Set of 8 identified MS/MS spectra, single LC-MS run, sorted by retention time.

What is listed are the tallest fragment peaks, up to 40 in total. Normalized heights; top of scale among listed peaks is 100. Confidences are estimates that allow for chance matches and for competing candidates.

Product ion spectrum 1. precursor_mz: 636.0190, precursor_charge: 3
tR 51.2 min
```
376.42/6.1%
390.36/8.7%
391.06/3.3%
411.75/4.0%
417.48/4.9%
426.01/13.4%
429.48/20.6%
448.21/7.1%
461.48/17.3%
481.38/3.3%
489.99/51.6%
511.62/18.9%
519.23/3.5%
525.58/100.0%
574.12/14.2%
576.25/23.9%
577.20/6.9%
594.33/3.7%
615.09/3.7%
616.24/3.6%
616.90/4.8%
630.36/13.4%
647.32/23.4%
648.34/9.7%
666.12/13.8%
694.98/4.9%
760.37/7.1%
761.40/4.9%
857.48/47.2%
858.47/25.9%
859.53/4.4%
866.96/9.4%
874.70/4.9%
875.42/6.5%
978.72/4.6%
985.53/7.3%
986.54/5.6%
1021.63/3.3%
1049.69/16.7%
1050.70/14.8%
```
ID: [TMT6plex]-RPQPAAAGAPLAGAGSER - 99%
Mods: a TMT 6/10/11-plex tag on the N-terminus | Error: -1.7 ppm | Organism: Paratrimastix pyriformis
Identified fragments:
```
376.42/6.1% (n/a)
390.36/8.7% (b5++)
391.06/3.3% (y3)
411.75/4.0% (n/a)
417.48/4.9% (n/a)
426.01/13.4% (b6++)
429.48/20.6% (y9++)
448.21/7.1% (y4)
461.48/17.3% (b7++)
481.38/3.3% (n/a)
489.99/51.6% (b8++)
511.62/18.9% (n/a)
519.23/3.5% (y5)
525.58/100.0% (b9++)
574.12/14.2% (b10++)
576.25/23.9% (y6)
577.20/6.9% (y6 isotope)
594.33/3.7% (b3-NH3)
615.09/3.7% (n/a)
616.24/3.6% (n/a)
616.90/4.8% (n/a)
630.36/13.4% (n/a)
647.32/23.4% (y7)
648.34/9.7% (n/a)
666.12/13.8% (b12++)
694.98/4.9% (n/a)
760.37/7.1% (y8)
761.40/4.9% (n/a)
857.48/47.2% (y9)
858.47/25.9% (y9 isotope)
859.53/4.4% (n/a)
866.96/9.4% (b17++)
874.70/4.9% (n/a)
875.42/6.5% (n/a)
978.72/4.6% (n/a)
985.53/7.3% (y11)
986.54/5.6% (y11 isotope)
1021.63/3.3% (n/a)
1049.69/16.7% (b9)
1050.70/14.8% (n/a)
```

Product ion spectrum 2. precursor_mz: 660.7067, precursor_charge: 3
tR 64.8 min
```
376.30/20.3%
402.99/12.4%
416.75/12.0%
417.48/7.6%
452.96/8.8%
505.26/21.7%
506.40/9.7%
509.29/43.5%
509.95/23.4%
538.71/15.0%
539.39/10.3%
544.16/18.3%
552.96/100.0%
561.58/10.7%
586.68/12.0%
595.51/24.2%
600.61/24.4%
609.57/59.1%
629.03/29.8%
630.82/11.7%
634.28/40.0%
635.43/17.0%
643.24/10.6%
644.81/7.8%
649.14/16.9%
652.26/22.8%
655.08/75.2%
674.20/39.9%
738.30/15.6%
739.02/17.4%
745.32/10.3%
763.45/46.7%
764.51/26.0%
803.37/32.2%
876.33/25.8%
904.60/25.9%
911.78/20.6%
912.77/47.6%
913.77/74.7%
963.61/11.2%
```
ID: [TMT6plex]-K[TMT6plex]GGMANSIEEEK[TMT6plex] - 99%
Mods: a TMT 6/10/11-plex tag on the N-terminus, a TMT 6/10/11-plex tag on K1 and a TMT 6/10/11-plex tag on K12 | Error: +0.8 ppm | Termini: one end was not made by the enzyme
Identified fragments:
```
376.30/20.3% (y1)
402.99/12.4% (n/a)
416.75/12.0% (b4++)
417.48/7.6% (n/a)
452.96/8.8% (n/a)
505.26/21.7% (y2)
506.40/9.7% (y2 isotope)
509.29/43.5% (b6++)
509.95/23.4% (n/a)
538.71/15.0% (n/a)
539.39/10.3% (y7++)
544.16/18.3% (n/a)
552.96/100.0% (b7++)
561.58/10.7% (n/a)
586.68/12.0% (n/a)
595.51/24.2% (n/a)
600.61/24.4% (n/a)
609.57/59.1% (b8++)
629.03/29.8% (n/a)
630.82/11.7% (n/a)
634.28/40.0% (y3)
635.43/17.0% (y3 isotope)
643.24/10.6% (n/a)
644.81/7.8% (n/a)
649.14/16.9% (n/a)
652.26/22.8% (n/a)
655.08/75.2% (p-H2O+++)
674.20/39.9% (b9++)
738.30/15.6% (b10++)
739.02/17.4% (n/a)
745.32/10.3% (y4-H2O)
763.45/46.7% (y4)
764.51/26.0% (y4 isotope)
803.37/32.2% (b11++)
876.33/25.8% (y5)
904.60/25.9% (n/a)
911.78/20.6% (n/a)
912.77/47.6% (n/a)
913.77/74.7% (n/a)
963.61/11.2% (y6)
```

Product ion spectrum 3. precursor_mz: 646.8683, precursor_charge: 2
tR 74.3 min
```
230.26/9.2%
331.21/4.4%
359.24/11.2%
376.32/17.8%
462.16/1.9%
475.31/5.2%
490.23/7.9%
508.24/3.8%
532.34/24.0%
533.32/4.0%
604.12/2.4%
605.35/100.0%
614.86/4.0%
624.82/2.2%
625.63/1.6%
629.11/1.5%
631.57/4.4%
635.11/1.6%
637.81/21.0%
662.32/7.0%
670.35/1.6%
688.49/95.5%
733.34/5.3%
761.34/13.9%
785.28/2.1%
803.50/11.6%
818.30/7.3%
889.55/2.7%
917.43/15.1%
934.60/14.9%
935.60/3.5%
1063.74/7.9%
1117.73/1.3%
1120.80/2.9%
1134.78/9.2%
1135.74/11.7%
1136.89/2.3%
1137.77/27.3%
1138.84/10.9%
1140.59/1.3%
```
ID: [TMT6plex]-EMDGVGVK[TMT6plex] - 99%
Mods: a TMT 6/10/11-plex tag on the N-terminus and a TMT 6/10/11-plex tag on K8 | Error: +0.7 ppm | Organism: Paratrimastix pyriformis | Termini: one end was not made by the enzyme
Identified fragments:
```
230.26/9.2% (n/a)
331.21/4.4% (a1)
359.24/11.2% (b1)
376.32/17.8% (y1)
462.16/1.9% (n/a)
475.31/5.2% (y2)
490.23/7.9% (b2)
508.24/3.8% (n/a)
532.34/24.0% (y3)
533.32/4.0% (y3 isotope)
604.12/2.4% (n/a)
605.35/100.0% (b3)
614.86/4.0% (n/a)
624.82/2.2% (n/a)
625.63/1.6% (n/a)
629.11/1.5% (n/a)
631.57/4.4% (y4)
635.11/1.6% (n/a)
637.81/21.0% (p-H2O++)
662.32/7.0% (b4)
670.35/1.6% (n/a)
688.49/95.5% (y5)
733.34/5.3% (a5)
761.34/13.9% (b5)
785.28/2.1% (n/a)
803.50/11.6% (y6)
818.30/7.3% (b6)
889.55/2.7% (a7)
917.43/15.1% (b7)
934.60/14.9% (y7)
935.60/3.5% (y7 isotope)
1063.74/7.9% (n/a)
1117.73/1.3% (n/a)
1120.80/2.9% (n/a)
1134.78/9.2% (n/a)
1135.74/11.7% (n/a)
1136.89/2.3% (n/a)
1137.77/27.3% (n/a)
1138.84/10.9% (n/a)
1140.59/1.3% (n/a)
```

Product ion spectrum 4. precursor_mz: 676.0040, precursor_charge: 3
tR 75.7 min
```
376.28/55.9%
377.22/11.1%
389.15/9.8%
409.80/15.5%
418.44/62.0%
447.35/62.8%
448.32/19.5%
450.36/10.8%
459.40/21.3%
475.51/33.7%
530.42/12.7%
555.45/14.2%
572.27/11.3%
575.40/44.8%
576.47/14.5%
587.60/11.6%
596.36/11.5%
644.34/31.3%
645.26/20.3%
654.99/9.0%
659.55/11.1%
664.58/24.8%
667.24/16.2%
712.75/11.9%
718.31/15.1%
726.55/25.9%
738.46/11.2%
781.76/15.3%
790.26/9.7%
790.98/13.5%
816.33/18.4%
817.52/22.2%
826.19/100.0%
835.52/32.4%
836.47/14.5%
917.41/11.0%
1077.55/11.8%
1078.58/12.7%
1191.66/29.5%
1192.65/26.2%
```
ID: [TMT6plex]-N[Deamidated]GAVDETC[Carbamidomethyl]NPYQAK[TMT6plex] - 95%
Mods: a TMT 6/10/11-plex tag on the N-terminus, deamidation on N1, carbamidomethylation on C8 and a TMT 6/10/11-plex tag on K14 | Error: +1.1 ppm | Organism: Paratrimastix pyriformis
Identified fragments:
```
376.28/55.9% (y1)
377.22/11.1% (y1 isotope)
389.15/9.8% (n/a)
409.80/15.5% (n/a)
418.44/62.0% (y5++)
447.35/62.8% (y2)
448.32/19.5% (y2 isotope)
450.36/10.8% (b7-H2O++)
459.40/21.3% (b7++)
475.51/33.7% (y6++)
530.42/12.7% (b8-H2O++)
555.45/14.2% (y7++)
572.27/11.3% (b4)
575.40/44.8% (y3)
576.47/14.5% (y3 isotope)
587.60/11.6% (n/a)
596.36/11.5% (b9++)
644.34/31.3% (n/a)
645.26/20.3% (n/a)
654.99/9.0% (n/a)
659.55/11.1% (n/a)
664.58/24.8% (n/a)
667.24/16.2% (n/a)
712.75/11.9% (n/a)
718.31/15.1% (n/a)
726.55/25.9% (b11++)
738.46/11.2% (y4)
781.76/15.3% (n/a)
790.26/9.7% (b12++)
790.98/13.5% (n/a)
816.33/18.4% (b6)
817.52/22.2% (y5-H2O)
826.19/100.0% (b13++)
835.52/32.4% (y5)
836.47/14.5% (y5 isotope)
917.41/11.0% (b7)
1077.55/11.8% (b8)
1078.58/12.7% (n/a)
1191.66/29.5% (b9)
1192.65/26.2% (b9 isotope)
```

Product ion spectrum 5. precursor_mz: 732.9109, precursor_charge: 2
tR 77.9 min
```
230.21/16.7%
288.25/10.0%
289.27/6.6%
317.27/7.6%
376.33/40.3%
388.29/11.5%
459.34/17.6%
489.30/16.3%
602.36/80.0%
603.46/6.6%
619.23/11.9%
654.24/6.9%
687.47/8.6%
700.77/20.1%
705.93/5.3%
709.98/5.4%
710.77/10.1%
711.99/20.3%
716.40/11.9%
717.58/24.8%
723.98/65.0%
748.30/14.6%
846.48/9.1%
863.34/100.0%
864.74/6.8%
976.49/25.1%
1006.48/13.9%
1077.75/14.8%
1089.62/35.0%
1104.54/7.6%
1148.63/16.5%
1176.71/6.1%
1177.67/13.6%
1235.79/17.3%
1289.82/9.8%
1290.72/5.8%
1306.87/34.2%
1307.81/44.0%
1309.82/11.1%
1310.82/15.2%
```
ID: [TMT6plex]-SAAC[Carbamidomethyl]EDLIK[TMT6plex] - 99%
Mods: a TMT 6/10/11-plex tag on the N-terminus, carbamidomethylation on C4 and a TMT 6/10/11-plex tag on K9 | Error: +0.9 ppm | Organism: Paratrimastix pyriformis | Termini: one end was not made by the enzyme
Identified fragments:
```
230.21/16.7% (n/a)
288.25/10.0% (n/a)
289.27/6.6% (n/a)
317.27/7.6% (b1)
376.33/40.3% (y1)
388.29/11.5% (b2)
459.34/17.6% (b3)
489.30/16.3% (y2)
602.36/80.0% (y3)
603.46/6.6% (y3 isotope)
619.23/11.9% (b4)
654.24/6.9% (n/a)
687.47/8.6% (n/a)
700.77/20.1% (n/a)
705.93/5.3% (n/a)
709.98/5.4% (n/a)
710.77/10.1% (n/a)
711.99/20.3% (n/a)
716.40/11.9% (n/a)
717.58/24.8% (y4)
723.98/65.0% (p-H2O++)
748.30/14.6% (b5)
846.48/9.1% (y5)
863.34/100.0% (b6)
864.74/6.8% (n/a)
976.49/25.1% (b7)
1006.48/13.9% (y6)
1077.75/14.8% (y7)
1089.62/35.0% (b8)
1104.54/7.6% (n/a)
1148.63/16.5% (y8)
1176.71/6.1% (n/a)
1177.67/13.6% (n/a)
1235.79/17.3% (n/a)
1289.82/9.8% (n/a)
1290.72/5.8% (n/a)
1306.87/34.2% (n/a)
1307.81/44.0% (n/a)
1309.82/11.1% (n/a)
1310.82/15.2% (n/a)
```

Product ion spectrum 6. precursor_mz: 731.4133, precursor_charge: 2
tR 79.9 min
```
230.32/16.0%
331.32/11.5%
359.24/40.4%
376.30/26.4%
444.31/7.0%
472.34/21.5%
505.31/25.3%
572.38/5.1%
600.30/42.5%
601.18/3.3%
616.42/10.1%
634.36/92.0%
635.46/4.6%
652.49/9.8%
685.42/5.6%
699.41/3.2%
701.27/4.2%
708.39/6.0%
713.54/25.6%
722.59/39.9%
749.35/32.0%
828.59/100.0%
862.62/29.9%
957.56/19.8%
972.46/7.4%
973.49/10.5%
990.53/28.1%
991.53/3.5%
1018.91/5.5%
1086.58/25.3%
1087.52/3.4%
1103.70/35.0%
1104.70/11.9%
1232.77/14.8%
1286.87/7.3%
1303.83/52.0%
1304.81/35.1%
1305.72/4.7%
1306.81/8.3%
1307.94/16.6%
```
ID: [TMT6plex]-EIQIDEEK[TMT6plex] - 99%
Mods: a TMT 6/10/11-plex tag on the N-terminus and a TMT 6/10/11-plex tag on K8 | Error: -0.5 ppm | Organism: Paratrimastix pyriformis | Termini: one end was not made by the enzyme
Identified fragments:
```
230.32/16.0% (n/a)
331.32/11.5% (a1)
359.24/40.4% (b1)
376.30/26.4% (y1)
444.31/7.0% (a2)
472.34/21.5% (b2)
505.31/25.3% (y2)
572.38/5.1% (a3)
600.30/42.5% (b3)
601.18/3.3% (b3 isotope)
616.42/10.1% (y3-H2O)
634.36/92.0% (y3)
635.46/4.6% (y3 isotope)
652.49/9.8% (n/a)
685.42/5.6% (a4)
699.41/3.2% (n/a)
701.27/4.2% (n/a)
708.39/6.0% (n/a)
713.54/25.6% (b4)
722.59/39.9% (p-H2O++)
749.35/32.0% (y4)
828.59/100.0% (b5)
862.62/29.9% (y5)
957.56/19.8% (b6)
972.46/7.4% (y6-H2O)
973.49/10.5% (y6-NH3)
990.53/28.1% (y6)
991.53/3.5% (y6 isotope)
1018.91/5.5% (n/a)
1086.58/25.3% (b7)
1087.52/3.4% (b7 isotope)
1103.70/35.0% (y7)
1104.70/11.9% (y7 isotope)
1232.77/14.8% (n/a)
1286.87/7.3% (n/a)
1303.83/52.0% (n/a)
1304.81/35.1% (n/a)
1305.72/4.7% (n/a)
1306.81/8.3% (n/a)
1307.94/16.6% (n/a)
```

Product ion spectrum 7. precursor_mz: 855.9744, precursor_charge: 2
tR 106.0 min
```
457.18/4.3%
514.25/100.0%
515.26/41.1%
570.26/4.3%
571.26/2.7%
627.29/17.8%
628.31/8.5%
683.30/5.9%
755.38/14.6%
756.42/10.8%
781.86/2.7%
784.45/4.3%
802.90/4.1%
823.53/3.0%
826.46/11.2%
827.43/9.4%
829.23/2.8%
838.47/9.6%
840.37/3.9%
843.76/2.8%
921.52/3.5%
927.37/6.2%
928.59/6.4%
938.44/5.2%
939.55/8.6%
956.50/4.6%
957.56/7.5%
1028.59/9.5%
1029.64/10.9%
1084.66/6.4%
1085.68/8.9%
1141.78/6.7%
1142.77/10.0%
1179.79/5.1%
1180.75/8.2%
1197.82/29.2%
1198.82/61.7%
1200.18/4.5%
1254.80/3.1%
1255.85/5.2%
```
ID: EVDIIITTAQIPNQR - 99%
Mods: none | Error: +1.8 ppm | Organism: Paratrimastix pyriformis
Identified fragments:
```
457.18/4.3% (b4)
514.25/100.0% (y4)
515.26/41.1% (y4 isotope)
570.26/4.3% (b5)
571.26/2.7% (n/a)
627.29/17.8% (y5)
628.31/8.5% (y5 isotope)
683.30/5.9% (b6)
755.38/14.6% (y6)
756.42/10.8% (n/a)
781.86/2.7% (n/a)
784.45/4.3% (b7)
802.90/4.1% (n/a)
823.53/3.0% (n/a)
826.46/11.2% (y7)
827.43/9.4% (n/a)
829.23/2.8% (n/a)
838.47/9.6% (n/a)
840.37/3.9% (n/a)
843.76/2.8% (n/a)
921.52/3.5% (n/a)
927.37/6.2% (y8)
928.59/6.4% (a9)
938.44/5.2% (b9-H2O)
939.55/8.6% (n/a)
956.50/4.6% (b9)
957.56/7.5% (n/a)
1028.59/9.5% (y9)
1029.64/10.9% (n/a)
1084.66/6.4% (b10)
1085.68/8.9% (n/a)
1141.78/6.7% (y10)
1142.77/10.0% (n/a)
1179.79/5.1% (b11-H2O)
1180.75/8.2% (b11-NH3)
1197.82/29.2% (b11)
1198.82/61.7% (n/a)
1200.18/4.5% (n/a)
1254.80/3.1% (y11)
1255.85/5.2% (n/a)
```

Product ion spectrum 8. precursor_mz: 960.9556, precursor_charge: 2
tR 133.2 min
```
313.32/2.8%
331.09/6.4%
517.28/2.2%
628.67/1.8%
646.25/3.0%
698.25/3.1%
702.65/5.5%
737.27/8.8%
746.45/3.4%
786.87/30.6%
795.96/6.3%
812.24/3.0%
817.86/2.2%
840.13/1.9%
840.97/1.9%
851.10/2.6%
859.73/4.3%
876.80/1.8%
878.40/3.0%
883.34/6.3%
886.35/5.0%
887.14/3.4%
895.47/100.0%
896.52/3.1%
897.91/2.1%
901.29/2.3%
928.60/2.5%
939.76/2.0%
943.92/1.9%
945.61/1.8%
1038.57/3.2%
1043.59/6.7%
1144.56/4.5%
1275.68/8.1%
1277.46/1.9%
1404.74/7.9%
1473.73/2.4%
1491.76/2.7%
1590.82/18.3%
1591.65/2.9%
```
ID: [TMT6plex]-ASFYNAC[Carbamidomethyl]TMESVQAL - 99%
Mods: a TMT 6/10/11-plex tag on the N-terminus and carbamidomethylation on C7 | Error: +0.3 ppm | Organism: Paratrimastix pyriformis | Termini: one end was not made by the enzyme
Identified fragments:
```
313.32/2.8% (y3-H2O)
331.09/6.4% (y3)
517.28/2.2% (n/a)
628.67/1.8% (n/a)
646.25/3.0% (y6)
698.25/3.1% (b4)
702.65/5.5% (n/a)
737.27/8.8% (n/a)
746.45/3.4% (n/a)
786.87/30.6% (n/a)
795.96/6.3% (n/a)
812.24/3.0% (n/a)
817.86/2.2% (n/a)
840.13/1.9% (n/a)
840.97/1.9% (n/a)
851.10/2.6% (n/a)
859.73/4.3% (n/a)
876.80/1.8% (n/a)
878.40/3.0% (y8)
883.34/6.3% (b6)
886.35/5.0% (n/a)
887.14/3.4% (n/a)
895.47/100.0% (n/a)
896.52/3.1% (n/a)
897.91/2.1% (n/a)
901.29/2.3% (n/a)
928.60/2.5% (n/a)
939.76/2.0% (n/a)
943.92/1.9% (n/a)
945.61/1.8% (n/a)
1038.57/3.2% (y9)
1043.59/6.7% (b7)
1144.56/4.5% (b8)
1275.68/8.1% (b9)
1277.46/1.9% (n/a)
1404.74/7.9% (b10)
1473.73/2.4% (b11-H2O)
1491.76/2.7% (b11)
1590.82/18.3% (b12)
1591.65/2.9% (b12 isotope)
```

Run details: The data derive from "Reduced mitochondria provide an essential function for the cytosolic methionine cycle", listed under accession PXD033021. Biological source: Paratrimastix pyriformis. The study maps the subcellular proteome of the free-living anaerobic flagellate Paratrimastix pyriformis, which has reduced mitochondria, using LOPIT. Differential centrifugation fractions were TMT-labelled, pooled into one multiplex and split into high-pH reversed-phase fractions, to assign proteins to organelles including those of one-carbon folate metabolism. Conditions of this sample: material: cells; tmt channels: differential centrifugation subcellular fractions (LOPIT). Peptides were produced with trypsin as the protease. Recorded with CID fragmentation (instrument: Orbitrap Fusion). Low-resolution MS/MS; allow 0.5 m/z on fragment masses.